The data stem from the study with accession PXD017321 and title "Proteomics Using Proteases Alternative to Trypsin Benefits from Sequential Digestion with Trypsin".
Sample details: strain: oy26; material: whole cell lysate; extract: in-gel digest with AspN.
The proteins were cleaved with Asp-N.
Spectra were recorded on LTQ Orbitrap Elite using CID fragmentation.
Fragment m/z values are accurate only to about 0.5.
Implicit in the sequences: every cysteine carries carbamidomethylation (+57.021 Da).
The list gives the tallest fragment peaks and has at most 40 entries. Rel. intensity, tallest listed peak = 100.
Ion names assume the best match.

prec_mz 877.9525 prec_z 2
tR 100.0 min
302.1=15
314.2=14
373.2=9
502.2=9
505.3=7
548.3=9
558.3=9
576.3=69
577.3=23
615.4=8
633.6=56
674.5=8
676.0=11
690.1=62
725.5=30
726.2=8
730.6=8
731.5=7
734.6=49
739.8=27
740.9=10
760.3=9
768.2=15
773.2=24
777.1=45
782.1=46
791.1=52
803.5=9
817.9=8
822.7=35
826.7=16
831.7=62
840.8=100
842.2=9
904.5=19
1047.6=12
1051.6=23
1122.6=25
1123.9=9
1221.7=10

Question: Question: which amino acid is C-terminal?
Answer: G, glycine.

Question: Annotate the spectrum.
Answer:
mz,ion
674.5,y6
803.5,y7
904.5,y8
1051.6,y9
1122.6,y10
1221.7,y11
777.1,y14²⁺
633.6,b6
734.6,b13²⁺
791.1,b14²⁺
840.8,b15²⁺
676.0,y12-H2O²⁺
615.4,b6-H2O

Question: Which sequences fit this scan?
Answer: {"TTPSFVAFTETERLVG": "99%"}

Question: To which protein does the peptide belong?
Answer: Ribosome-associated molecular chaperone sks2 (sks2, Q10284), residues 39 to 54.

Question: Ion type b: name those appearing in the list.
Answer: b6, b13, b14 and b15.